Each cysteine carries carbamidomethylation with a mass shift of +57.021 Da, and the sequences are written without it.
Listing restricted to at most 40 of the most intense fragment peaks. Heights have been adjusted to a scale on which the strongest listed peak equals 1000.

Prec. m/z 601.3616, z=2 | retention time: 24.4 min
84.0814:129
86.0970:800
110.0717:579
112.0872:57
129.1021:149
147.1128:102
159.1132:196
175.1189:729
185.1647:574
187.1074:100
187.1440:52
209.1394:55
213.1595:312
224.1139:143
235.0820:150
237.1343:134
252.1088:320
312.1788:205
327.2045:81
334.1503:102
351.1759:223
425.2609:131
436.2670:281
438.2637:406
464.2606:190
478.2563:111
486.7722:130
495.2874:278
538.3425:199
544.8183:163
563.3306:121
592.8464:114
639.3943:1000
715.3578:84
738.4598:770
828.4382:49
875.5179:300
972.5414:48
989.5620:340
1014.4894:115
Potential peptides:
#1 IVNHVTLIHR - 99%
Matched intensity: 87%
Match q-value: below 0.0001
Protein: Thioredoxin reductase (trxB, Q1DAY1)
Organism: Myxococcus xanthus
Order not shown by the fragments: none
Annotation:
ion	m/z
imm. L/I	86.0970
imm. H	110.0717
imm. R-NH3	112.0872
y(1)	175.1189
a(2)	185.1647
internal-HV-CO	209.1394
b(2)	213.1595
internal-NH-CO	224.1139
internal-HV	237.1343
internal-NH	252.1088
y(2)	312.1788
b(3)	327.2045
internal-VNH	351.1759
y(3)	425.2609
a(4)	436.2670
y(7)^2+	438.2637
b(4)	464.2606
y(8)-NH3^2+	486.7722
y(8)^2+	495.2874
y(4)	538.3425
y(9)^2+	544.8183
b(5)	563.3306
prec-NH3^2+	592.8464
y(5)	639.3943
y(6)	738.4598
y(7)	875.5179
y(8)-NH3	972.5414
y(8)	989.5620

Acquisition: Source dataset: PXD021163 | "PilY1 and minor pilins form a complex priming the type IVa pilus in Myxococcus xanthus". Taxonomy: Myxococcus xanthus DK 1622. Conditions of this sample: strain: DK1622 derivative. Cleavage enzyme: trypsin. The spectra were recorded on Q Exactive.